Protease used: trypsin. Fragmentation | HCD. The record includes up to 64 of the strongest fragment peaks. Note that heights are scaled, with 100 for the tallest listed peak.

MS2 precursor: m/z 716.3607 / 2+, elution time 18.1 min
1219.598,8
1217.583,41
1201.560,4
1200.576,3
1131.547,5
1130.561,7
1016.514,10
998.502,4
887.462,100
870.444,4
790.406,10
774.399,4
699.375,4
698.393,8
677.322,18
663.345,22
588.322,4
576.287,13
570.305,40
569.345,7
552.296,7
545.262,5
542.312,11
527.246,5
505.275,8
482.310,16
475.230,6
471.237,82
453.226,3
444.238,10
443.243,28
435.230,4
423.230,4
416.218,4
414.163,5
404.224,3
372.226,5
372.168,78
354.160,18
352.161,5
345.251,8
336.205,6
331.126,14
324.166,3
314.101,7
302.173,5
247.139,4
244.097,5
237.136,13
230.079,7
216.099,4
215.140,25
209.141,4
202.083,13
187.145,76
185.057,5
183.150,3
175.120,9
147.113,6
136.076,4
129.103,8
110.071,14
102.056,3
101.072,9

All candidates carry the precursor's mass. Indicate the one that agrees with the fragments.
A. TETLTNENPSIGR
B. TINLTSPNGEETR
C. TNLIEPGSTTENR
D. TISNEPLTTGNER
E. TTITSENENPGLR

D; TISNEPLTTGNER.

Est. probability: 99%
Identified fragments: 102.056 (imm. E) | 175.120 (y1) | 187.145 (a2) | 215.140 (b2) | 302.173 (b3) | 331.126 (int. SNE) | 416.218 (b4) | 435.230 (y8-H2O++) | 444.238 (y8++) | 475.230 (y4) | 527.246 (b5-H2O) | 545.262 (b5) | 576.287 (y5) | 677.322 (y6) | 790.406 (y7) | 870.444 (y8-NH3) | 887.462 (y8) | 998.502 (y9-H2O) | 1016.514 (y9) | 1130.561 (y10) | 1200.576 (y11-NH3) | 1217.583 (y11)